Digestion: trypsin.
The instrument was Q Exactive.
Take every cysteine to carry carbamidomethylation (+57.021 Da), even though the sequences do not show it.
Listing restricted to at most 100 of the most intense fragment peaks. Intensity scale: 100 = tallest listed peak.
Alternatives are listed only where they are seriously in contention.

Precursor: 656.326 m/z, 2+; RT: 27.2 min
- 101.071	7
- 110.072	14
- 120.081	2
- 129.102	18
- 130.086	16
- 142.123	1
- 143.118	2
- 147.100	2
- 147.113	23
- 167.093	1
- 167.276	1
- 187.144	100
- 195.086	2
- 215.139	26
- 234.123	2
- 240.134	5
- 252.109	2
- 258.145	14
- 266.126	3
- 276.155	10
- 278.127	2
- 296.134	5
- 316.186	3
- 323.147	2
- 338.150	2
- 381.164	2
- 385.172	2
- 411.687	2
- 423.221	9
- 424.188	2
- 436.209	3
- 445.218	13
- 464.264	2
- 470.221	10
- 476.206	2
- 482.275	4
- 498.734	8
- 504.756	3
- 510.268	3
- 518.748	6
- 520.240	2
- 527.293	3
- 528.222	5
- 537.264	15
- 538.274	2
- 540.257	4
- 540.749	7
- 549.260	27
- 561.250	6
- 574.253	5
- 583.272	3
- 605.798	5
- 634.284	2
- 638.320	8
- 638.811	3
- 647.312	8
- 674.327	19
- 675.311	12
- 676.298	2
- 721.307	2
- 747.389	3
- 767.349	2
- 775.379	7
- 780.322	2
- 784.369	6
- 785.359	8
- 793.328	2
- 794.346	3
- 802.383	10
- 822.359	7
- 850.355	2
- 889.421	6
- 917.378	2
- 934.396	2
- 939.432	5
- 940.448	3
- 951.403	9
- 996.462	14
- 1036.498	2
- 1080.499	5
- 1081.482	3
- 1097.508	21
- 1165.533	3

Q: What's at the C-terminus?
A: K, lysine.

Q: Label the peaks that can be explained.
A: 147.113 is y1, 276.155 is y2, 423.221 is y3, 537.264 is y4, 674.327 is y5, 802.383 is y6, 939.432 is y7, 470.221 is y7^2, 996.462 is y8, 498.734 is y8^2, 1097.508 is y9, 549.260 is y9^2, 605.798 is y10^2, 215.139 is b2, 316.186 is b3, 510.268 is b5, 638.320 is b6, 775.379 is b7, 889.421 is b8, 445.218 is b8^2, 1036.498 is b9, 518.748 is b9^2, 1165.533 is b10, 583.272 is b10^2, 129.102 is y1-H2O, 130.086 is y1-NH3, 258.145 is y2-H2O, 520.240 is y4-NH3, 784.369 is y6-H2O, 785.359 is y6-NH3, 1080.499 is y9-NH3, 540.257 is y9-H2O^2, 540.749 is y9-NH3^2, 436.209 is b8-H2O^2, 187.144 is a2, 747.389 is a7, 647.312 is p-H2O^2, 167.093 is internal-GH-CO, 195.086 is internal-GH, 252.109 is internal-HN, 266.126 is internal-HQ, 278.127 is internal-TGH-H2O, 296.134 is internal-TGH, 323.147 is internal-GHQ, 528.222 is internal-HNFE, 101.071 is immonium Q, 110.072 is immonium H, 120.081 is immonium F

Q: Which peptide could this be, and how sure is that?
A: TLTGHQHNFEK
Estimated confidence: 99%

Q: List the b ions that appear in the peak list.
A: b2, b3, b5, b6, b7, b8, b9 and b10.